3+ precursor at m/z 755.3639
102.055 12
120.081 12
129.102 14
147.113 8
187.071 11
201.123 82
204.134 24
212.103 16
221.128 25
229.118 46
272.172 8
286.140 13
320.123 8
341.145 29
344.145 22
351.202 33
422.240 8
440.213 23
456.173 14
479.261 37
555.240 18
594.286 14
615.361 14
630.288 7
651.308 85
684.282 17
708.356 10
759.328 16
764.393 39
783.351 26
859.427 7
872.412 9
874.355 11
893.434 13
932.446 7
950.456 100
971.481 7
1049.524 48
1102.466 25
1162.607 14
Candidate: DLDPNEVW[+3.9949]EIVGELGDGAFGK
Assignment confidence: high
Not ruled out: nothing close
Modified residues: oxidation to kynurenine on W8 | Precursor error: +2.4 ppm | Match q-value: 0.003 | From protein: Serine/threonine-protein kinase 10 (STK10, O94804) | Location: 29-49 | Species: Homo sapiens | Neutral mass: 2263.070 Da | Order taken from the database: D1-L2, P4-N5, W8-E9
Marked peaks:
  147.113 y1
  204.134 y2
  351.202 y3
  422.240 y4
  479.261 y5
  594.286 y6
  651.308 y7
  764.393 y8
  893.434 y9
  950.456 y10
  1049.524 y11
  1162.607 y12
  229.118 b2
  344.145 b3
  555.240 b5
  684.282 b6
  783.351 b7
  1102.466 b9
  129.102 y1-H2O
  932.446 y10-H2O
  201.123 a2
  187.071 int(GE)
  212.103 int(PN)
  286.140 int(VGE)
  320.123 int(W[+3.9949]E)
  341.145 int(PNE)
  440.213 int(LDPN)
  456.173 int(DPNE)
  630.288 int(PNEVW[+3.9949])
  759.328 int(PNEVW[+3.9949]E)
  102.055 imm. E
  120.081 imm. F

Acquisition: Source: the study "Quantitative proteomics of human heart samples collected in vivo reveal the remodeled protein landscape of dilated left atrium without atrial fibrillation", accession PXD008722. The biological source of the sample is Homo sapiens. The sample: material: right atrium biopsy; clinical group: mitral valve regurgitation; fraction: 10. Digestion of the proteins employed trypsin. Tandem mass spectra were obtained on Q Exactive by means of HCD fragmentation.